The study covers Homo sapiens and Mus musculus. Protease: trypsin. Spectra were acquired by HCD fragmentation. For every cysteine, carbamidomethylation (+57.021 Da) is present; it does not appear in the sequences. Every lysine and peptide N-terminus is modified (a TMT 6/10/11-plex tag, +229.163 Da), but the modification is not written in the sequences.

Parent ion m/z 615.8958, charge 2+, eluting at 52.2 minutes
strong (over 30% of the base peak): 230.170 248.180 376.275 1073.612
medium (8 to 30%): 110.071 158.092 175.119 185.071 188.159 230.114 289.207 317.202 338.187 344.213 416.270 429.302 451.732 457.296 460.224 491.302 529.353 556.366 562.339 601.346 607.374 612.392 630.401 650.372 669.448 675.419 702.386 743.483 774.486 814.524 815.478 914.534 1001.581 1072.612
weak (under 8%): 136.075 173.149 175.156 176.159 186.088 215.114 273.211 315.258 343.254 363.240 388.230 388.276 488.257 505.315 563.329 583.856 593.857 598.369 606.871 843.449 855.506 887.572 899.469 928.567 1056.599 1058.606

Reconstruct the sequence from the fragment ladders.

A neutral mass of 1229.777 Da follows from the precursor at m/z 615.8958 with charge 2+.

From a start of water plus a proton (19.018), the y ions read from the C-terminal end:
y1 376.275: +357.257 = K(+229.16)
y2 505.315: +129.040 = E
y3 562.339: +57.024 = G
y4 675.419: +113.080 = L/I
y5 774.486: +99.067 = V
y6 887.572: +113.086 = L/I
Gap between the last y ion and the whole peptide (MH+): 343.21 = N with the terminal +229.16

b ions, from the N-terminus, starting at a proton (1.007):
b1 344.213: +343.206 = N with the terminal +229.16
b2 457.296: +113.083 = L/I
b3 556.366: +99.070 = V
b4 669.448: +113.082 = L/I
b6 855.506: +186.058 = possibly A + D, or E + G
MH+ minus water minus the last b ion: 357.27 = K(+229.16)

The matching sequence is NLVLGEK, which has a calculated mass of 1229.775 Da. The mass differences alone cannot distinguish L from I.

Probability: 99%
Ion assignments:
y(1) 376.28
y(2) 505.32
y(3) 562.34
y(4) 675.42
y(5) 774.49
y(6) 887.57
b(1) 344.21
b(2) 457.30
b(3) 556.37
b(4) 669.45
b(6) 855.51
a(2) 429.30
precursor-NH3^2 607.37
cleaved tag 230.17
Probable second peptide in the scan: SVLTLANAGR (2+), giving y(1) 175.12, b(2) 416.27, y(5) 488.26, b(3) 529.35, b(4) 630.40, y(7) 702.39, b(5) 743.48, b(6) 814.52, y(9) 914.53, b(7) 928.57